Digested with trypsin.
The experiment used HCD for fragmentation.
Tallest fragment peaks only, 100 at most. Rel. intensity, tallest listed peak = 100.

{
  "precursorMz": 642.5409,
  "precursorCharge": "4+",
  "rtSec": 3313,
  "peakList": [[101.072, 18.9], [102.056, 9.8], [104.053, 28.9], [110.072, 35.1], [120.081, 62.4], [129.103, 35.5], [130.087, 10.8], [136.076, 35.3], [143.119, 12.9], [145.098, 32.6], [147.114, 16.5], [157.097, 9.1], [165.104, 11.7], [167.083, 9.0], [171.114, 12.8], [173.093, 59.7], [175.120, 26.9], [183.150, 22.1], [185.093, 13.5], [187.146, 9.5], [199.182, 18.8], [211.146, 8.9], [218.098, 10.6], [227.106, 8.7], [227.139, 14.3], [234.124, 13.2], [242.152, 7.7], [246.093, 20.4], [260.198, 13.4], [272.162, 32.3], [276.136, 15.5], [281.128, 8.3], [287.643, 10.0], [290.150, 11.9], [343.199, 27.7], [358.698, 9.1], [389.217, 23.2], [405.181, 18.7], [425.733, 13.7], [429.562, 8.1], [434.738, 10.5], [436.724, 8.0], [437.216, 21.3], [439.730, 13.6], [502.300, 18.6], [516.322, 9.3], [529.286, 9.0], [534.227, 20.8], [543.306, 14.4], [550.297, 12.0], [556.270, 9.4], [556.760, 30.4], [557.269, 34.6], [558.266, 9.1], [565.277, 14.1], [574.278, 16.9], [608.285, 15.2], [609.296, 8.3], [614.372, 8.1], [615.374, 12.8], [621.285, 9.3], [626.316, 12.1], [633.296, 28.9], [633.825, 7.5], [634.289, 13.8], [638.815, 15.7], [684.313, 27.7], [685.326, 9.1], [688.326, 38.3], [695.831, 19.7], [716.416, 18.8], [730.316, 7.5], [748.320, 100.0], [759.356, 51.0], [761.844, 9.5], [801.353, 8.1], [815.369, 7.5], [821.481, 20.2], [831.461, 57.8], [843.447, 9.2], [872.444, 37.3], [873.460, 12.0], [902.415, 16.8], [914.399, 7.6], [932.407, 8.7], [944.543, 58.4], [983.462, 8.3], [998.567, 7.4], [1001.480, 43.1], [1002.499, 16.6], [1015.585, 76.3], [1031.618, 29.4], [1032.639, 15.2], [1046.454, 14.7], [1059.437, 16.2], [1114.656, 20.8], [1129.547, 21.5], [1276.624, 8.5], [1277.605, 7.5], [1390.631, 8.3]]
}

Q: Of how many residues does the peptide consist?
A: It contains 21 residues.

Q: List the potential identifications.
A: KEM[Oxidation]EVDPSNMNFQELANHFDR
Probability: 0.99
Alternative assignments: none close

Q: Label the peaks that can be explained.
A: 175.120 y1 +R; 290.150 y2 +D; 437.216 y3 +F; 574.278 y4 +H; 287.643 y4²⁺; 688.326 y5 +N; 759.356 y6 +A; 872.444 y7 +L; 436.724 y7²⁺; 1001.480 y8 +E; 1129.547 y9 +Q; 565.277 y9²⁺; 1276.624 y10 +F; 638.815 y10²⁺; 695.831 y11²⁺ +N; 405.181 b3 +KEM[Oxidation]; 534.227 b4 +E; 633.296 b5 +V; 748.320 b6 +D; 932.407 b8 +PS; 1046.454 b9 +N; 556.270 y4-H2O; 983.462 y8-H2O; 556.760 y9-NH3²⁺; 730.316 b6-H2O; 914.399 b8-H2O; 101.072 imm Q; 102.056 imm E; 104.053 imm M; 110.072 imm H; 120.081 imm F

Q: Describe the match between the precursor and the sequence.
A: The calculated m/z comes out at 642.5377, for an error of +5.0 ppm.